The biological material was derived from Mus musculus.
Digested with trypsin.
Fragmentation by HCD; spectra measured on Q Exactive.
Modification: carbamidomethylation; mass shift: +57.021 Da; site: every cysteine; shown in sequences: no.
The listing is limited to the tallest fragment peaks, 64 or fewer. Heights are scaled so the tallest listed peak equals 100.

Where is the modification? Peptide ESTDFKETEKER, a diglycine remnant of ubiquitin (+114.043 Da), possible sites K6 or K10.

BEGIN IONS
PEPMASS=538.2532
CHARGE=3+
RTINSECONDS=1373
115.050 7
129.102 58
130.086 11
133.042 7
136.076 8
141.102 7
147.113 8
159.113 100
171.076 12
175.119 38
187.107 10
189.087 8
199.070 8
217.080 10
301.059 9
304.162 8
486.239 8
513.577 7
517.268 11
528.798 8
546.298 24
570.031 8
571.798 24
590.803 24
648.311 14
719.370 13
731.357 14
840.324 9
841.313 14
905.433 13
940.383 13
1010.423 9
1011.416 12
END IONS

Assigned site K10: ESTDFKETEK(gg)ER. The observation of y3 at 546.298 and y6 at 905.433 is consistent with K10 and inconsistent with K6.

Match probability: 99%
Interpreted peaks:
ion	m/z
y1	175.12
y8++	590.80
y3	546.30
y9++	648.31
y6	905.43
y7++	517.27
b2	217.08
y2	304.16
a2	189.09
b2-H2O	199.07